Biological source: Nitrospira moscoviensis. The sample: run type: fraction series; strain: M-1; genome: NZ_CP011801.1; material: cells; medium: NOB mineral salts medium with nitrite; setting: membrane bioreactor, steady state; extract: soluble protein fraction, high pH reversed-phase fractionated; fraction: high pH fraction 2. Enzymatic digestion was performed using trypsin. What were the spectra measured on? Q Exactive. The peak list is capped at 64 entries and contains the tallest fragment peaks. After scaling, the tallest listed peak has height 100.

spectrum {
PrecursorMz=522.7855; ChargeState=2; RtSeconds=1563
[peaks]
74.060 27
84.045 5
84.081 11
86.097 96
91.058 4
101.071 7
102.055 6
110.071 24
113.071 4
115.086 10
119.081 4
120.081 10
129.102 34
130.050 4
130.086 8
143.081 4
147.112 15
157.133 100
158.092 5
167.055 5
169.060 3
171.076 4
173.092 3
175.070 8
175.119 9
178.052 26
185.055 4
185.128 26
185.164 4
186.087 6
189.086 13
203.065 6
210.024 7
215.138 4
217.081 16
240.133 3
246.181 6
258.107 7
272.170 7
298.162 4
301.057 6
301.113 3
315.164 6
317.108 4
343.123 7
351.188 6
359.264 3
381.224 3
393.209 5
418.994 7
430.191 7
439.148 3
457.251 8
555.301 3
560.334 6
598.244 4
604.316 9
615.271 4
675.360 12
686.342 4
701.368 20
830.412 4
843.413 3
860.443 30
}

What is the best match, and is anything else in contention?
ALGQDSNLVK 99%

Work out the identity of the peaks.
y1 at 147.112, y2 at 246.181, y3 at 359.264, y5 at 560.334, y6 at 675.360, y8 at 860.443, b2 at 185.128, y1-H2O at 129.102, y1-NH3 at 130.086, y7-H2O++ at 393.209, y8-NH3 at 843.413, a2 at 157.133, GQ-CO internal at 158.092, DS-CO internal at 175.070, DS-H2O internal at 185.055, GQ internal at 186.087, DS internal at 203.065, GQD internal at 301.113, SNL internal at 315.164, DSN internal at 317.108, DSNL internal at 430.191, Imm-Q-NH3 at 84.045, Imm-K-NH3 at 84.081, Imm-L/I at 86.097, Imm-Q at 101.071

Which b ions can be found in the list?
b2.

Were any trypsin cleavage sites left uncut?
There are none.

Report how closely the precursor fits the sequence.
Against the calculated m/z of 522.7878, the error is -4.5 ppm.

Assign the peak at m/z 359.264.
m/z 359.264: y3, the last 3 residues (LVK), charge 1+.